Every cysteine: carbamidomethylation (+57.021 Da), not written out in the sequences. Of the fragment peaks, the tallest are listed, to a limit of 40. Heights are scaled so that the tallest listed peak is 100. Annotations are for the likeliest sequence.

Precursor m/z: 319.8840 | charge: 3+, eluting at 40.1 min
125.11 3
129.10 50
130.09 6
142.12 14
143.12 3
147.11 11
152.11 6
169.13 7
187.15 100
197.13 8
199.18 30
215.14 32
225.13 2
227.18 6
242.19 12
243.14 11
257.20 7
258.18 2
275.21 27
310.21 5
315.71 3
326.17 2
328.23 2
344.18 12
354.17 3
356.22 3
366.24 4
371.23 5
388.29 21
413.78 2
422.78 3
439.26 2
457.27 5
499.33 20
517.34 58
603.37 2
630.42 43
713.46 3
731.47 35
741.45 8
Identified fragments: y_1-H2O (129.10), y_1-NH3 (130.09), y_1 (147.11), internal LT-CO (187.15), internal LT-H2O (197.13), a_2 (199.18), internal LT (215.14), internal IE-H2O (225.13), b_2 (227.18), internal IK (242.19), internal IE (243.14), y_2-H2O (257.20), y_2-NH3 (258.18), y_2 (275.21), b_3-H2O (310.21), y_5 2+ (315.71), internal TIE-H2O (326.17), b_3 (328.23), internal TIE (344.18), internal IEI (356.22), y_6 2+ (366.24), internal EIK (371.23), y_3 (388.29), y_7-H2O 2+ (413.78), y_7 2+ (422.78), internal LTIE (457.27), y_4-H2O (499.33), y_4 (517.34), y_5 (630.42), y_6-H2O (713.46), y_6 (731.47)
Peptide: ILTIEIKK
Estimated probability: 99%
Runners-up: nothing close
Mods: none; Calculated mass: 956.6270 Da; Mass error: +3.3 ppm; Cleavages seen: 7 of 7; Organism: Homo sapiens; Measured neutral mass: 956.630 Da

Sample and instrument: This one is from Homo sapiens. enzyme=trypsin. Fragmented using HCD.